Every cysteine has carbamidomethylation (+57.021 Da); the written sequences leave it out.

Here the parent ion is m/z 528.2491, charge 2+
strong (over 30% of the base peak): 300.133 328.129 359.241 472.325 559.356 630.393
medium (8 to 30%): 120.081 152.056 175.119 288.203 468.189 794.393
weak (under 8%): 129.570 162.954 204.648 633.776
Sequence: [-17.0265]-QS[+79.9663]FASLALR (secure)
Molecular formula: C44H71N12O16P
Intensity explained: 69%
Source protein: Ankyrin-3 (ANK3, Q12955)
Species: Homo sapiens
Residues whose order the peaks leave open: Q1-F3
Fragment matches: immonium F = 120.08, y1 = 175.12, y2 = 288.20, b3-98 = 328.13, y3 = 359.24, y4 = 472.33, y5 = 559.36, y6 = 630.39

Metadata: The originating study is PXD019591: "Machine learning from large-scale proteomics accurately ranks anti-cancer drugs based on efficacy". The origin of the sample is Homo sapiens. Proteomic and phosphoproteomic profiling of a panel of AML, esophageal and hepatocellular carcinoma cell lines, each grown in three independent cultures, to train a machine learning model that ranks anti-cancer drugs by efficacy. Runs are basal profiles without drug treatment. Digest: trypsin. Acquisition instrument: Q Exactive Plus.